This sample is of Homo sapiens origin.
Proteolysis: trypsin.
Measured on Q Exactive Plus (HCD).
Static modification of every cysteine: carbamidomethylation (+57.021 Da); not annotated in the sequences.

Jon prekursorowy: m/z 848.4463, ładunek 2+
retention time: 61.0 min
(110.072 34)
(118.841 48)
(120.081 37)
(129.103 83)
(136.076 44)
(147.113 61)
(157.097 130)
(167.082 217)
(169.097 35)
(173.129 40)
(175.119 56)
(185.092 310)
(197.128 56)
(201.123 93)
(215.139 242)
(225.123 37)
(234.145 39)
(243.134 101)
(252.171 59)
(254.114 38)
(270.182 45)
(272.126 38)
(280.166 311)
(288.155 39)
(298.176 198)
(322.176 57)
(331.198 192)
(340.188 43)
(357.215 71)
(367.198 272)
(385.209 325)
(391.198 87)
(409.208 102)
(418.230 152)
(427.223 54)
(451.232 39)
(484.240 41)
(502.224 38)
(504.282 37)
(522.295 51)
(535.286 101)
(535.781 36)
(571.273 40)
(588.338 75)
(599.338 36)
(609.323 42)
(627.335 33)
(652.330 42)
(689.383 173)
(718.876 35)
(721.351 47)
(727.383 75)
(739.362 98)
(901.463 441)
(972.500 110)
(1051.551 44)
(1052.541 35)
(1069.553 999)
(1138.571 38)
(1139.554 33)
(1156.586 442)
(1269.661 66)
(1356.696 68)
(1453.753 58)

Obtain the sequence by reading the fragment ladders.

Precursor record: m/z 848.4463 | charge 2+ | neutral mass 1694.878 Da.

y ions: C-terminus first, starting mass water plus a proton (19.018):
y1 147.113: +128.095 = K
y2 234.145: +87.032 = S
y3 331.198: +97.053 = P
y4 418.230: +87.032 = S
y6 588.338: +170.108 = perhaps A + V, or G + L/I (order unknown)
y7 689.383: +101.045 = T
y9 901.463: +212.080 = perhaps D + P (order unknown)
y10 972.500: +71.037 = A
y11 1069.553: +97.053 = P
y12 1156.586: +87.033 = S
y13 1269.661: +113.075 = L/I
y14 1356.696: +87.035 = S
y15 1453.753: +97.057 = P
Spacing between the final y ion and MH+: 242.13 = perhaps E + L/I, or K + N (order unknown)

Series: b; read from: N-terminus; start: a proton (1.007):
b2 243.134: +242.127 = perhaps E + L/I, or K + N (order unknown)
b3 340.188: +97.054 = P
b4 427.223: +87.035 = S
b6 627.335: +200.112 = perhaps L/I + S, or T + V (order unknown)

So far the sequence reads [gap 242.127]PSLSPA[gap 212.080]T[gap 170.108]SPSK, with masses in place of the unread parts. Each L may be isoleucine.

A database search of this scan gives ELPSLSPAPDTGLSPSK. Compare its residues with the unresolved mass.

- EL: calculated 242.127, observed 242.127
- PD: calculated 212.080, observed 212.080
- GL: calculated 170.106, observed 170.108
Peptide mass: 1694.873 Da (calculated).

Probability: 0.99
Peak annotations: 129.103: y1-H2O | 147.113: y1 | 157.097: int PS-CO | 167.082: int PS-H2O | 169.097: int PA | 173.129: int SL-CO | 185.092: int PS | 201.123: int SL | 215.139: a2 | 225.123: b2-H2O | 234.145: y2 | 243.134: b2 | 254.114: int SPS-H2O | 272.126: int SPS | 280.166: int LPS-H2O | 288.155: int SLS | 298.176: int LPS | 322.176: b3-H2O | 331.198: y3 | 340.188: b3 | 385.209: int PSLS | 409.208: b4-H2O | 418.230: y4 | 427.223: b4 | 451.232: y9++ | 484.240: int PDTGL | 522.295: b5-H2O | 535.286: y11++ | 571.273: int PDTGLS | 588.338: y6 | 599.338: a6 | 609.323: b6-H2O | 627.335: b6 | 689.383: y7 | 727.383: y15++ | 901.463: y9 | 972.500: y10 | 1051.551: y11-H2O | 1069.553: y11 | 1138.571: y12-H2O | 1139.554: y12-NH3 | 1156.586: y12 | 1269.661: y13 | 1356.696: y14 | 1453.753: y15